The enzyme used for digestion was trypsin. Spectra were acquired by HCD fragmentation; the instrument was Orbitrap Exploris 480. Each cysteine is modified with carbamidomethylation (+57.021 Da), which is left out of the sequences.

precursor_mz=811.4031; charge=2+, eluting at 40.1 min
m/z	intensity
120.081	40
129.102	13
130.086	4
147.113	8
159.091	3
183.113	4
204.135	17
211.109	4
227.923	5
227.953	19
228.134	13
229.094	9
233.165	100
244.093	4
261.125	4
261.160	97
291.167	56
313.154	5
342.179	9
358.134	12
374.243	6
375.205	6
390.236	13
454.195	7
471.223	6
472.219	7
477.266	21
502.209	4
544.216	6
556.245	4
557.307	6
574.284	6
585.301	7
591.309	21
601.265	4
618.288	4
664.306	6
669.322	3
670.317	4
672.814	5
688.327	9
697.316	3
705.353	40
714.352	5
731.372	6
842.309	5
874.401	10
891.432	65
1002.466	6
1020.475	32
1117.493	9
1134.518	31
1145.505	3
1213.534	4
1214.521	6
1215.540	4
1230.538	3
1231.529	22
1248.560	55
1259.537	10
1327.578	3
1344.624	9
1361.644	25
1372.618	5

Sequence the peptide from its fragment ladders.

Precursor record: m/z 811.4031 | charge 2+ | neutral mass 1620.792 Da.

From a start of water plus a proton (19.018), the y ions read from the C-terminal end:
y1 147.113: +128.095 = K
y2 204.135: +57.022 = G
y3 291.167: +87.032 = S
y4 390.236: +99.069 = V
y5 477.266: +87.030 = S
y6 591.309: +114.043 = N
y7 705.353: +114.044 = N
y8 891.432: +186.079 = W
y9 1020.475: +129.043 = E
y10 1134.518: +114.043 = N
y11 1248.560: +114.042 = N
y12 1361.644: +113.084 = L/I
From the last y ion up to MH+: 260.15 = tentatively F + L/I, order unknown

b ions read from the N-terminal end; the starting point is a proton (1.007):
b2 261.160: +260.153 = tentatively F + L/I, order unknown
b3 374.243: +113.083 = L/I
b? 731.372: +357.129 = an unresolved gap

Putting the steps together: {260.153}LNNEWNNSVSGK. This is not a full sequence. L is written for L/I.

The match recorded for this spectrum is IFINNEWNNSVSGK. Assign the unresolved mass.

260.153 = IF (calculated 260.152)
Peptide mass: 1620.790 Da (calculated).

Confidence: almost certain, 99%
Assignments: 120.08 imm F, 129.10 y1-H2O, 130.09 y1-NH3, 147.11 y1, 159.09 imm W, 204.14 y2, 228.13 internal-IN, 229.09 internal-NN, 233.17 a2, 244.09 internal-NE, 261.16 b2, 291.17 y3, 342.18 internal-INN, 358.13 internal-NNE, 374.24 b3, 375.21 internal-FIN, 390.24 y4, 471.22 internal-INNE, 477.27 y5, 544.22 internal-NNEW, 574.28 y6-NH3, 585.30 b5-NH3, 591.31 y6, 672.81 y12-NH3(2+), 688.33 y7-NH3, 705.35 y7, 714.35 b6-NH3, 731.37 b6, 874.40 y8-NH3, 891.43 y8, 1002.47 y9-H2O, 1020.48 y9, 1117.49 y10-NH3, 1134.52 y10, 1215.54 b10-NH3, 1231.53 y11-NH3, 1248.56 y11, 1344.62 y12-NH3, 1361.64 y12